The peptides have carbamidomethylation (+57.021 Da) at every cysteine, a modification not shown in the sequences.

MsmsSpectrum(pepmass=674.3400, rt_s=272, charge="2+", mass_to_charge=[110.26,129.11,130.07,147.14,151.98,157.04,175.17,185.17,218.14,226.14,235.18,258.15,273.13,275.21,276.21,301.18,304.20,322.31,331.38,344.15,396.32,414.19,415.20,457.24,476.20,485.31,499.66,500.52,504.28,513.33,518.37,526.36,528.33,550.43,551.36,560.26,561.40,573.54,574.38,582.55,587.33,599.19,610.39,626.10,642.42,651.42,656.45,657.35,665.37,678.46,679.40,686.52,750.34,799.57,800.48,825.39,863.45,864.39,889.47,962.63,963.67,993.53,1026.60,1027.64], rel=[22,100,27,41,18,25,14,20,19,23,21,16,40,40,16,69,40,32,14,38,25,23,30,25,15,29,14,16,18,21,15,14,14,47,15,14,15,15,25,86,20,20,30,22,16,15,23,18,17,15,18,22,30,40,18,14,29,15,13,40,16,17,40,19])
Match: SPHYIVM[Oxidation]NDKK
Match probability: 0.99
Also possible: n/a
Explained intensity: 39% | Bond coverage: 8 of 10 | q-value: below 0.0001 | Source protein: Glutamate/gamma-aminobutyrate antiporter (gadC, P58229) | Protein's organism: Escherichia coli | Measured neutral mass: 1346.665 Da
Fragment ions:
129.11	y1-H2O
147.14	y1
157.04	a2
185.17	b2
275.21	y2
304.20	b3-H2O
322.31	b3
457.24	a4
485.31	b4
504.28	y4
582.55	y9++
651.42	y5
665.37	precursor-H2O++
679.40	b6-H2O
750.34	y6
863.45	y7
864.39	y7 isotope
1026.60	y8
1027.64	y8 isotope

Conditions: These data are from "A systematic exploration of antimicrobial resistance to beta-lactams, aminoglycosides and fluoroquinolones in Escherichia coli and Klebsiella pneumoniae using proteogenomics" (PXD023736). The material is from Escherichia coli. Clinical Escherichia coli and Klebsiella pneumoniae isolates were profiled by whole genome sequencing, broth microdilution susceptibility testing and shotgun proteomics to see which antimicrobial resistance proteins can be detected by LC-MS/MS and explain resistance to beta-lactams, aminoglycosides and fluoroquinolones. Protein abundances, including porins, were compared between resistant and susceptible isolates. Experimental condition: material: cell pellet; medium: Mueller-Hinton II broth; time: overnight culture. Proteolysis: trypsin. Mass spectrometer Orbitrap Fusion Lumos, fragmentation HCD. MS2 resolution: low (0.5 m/z tolerance).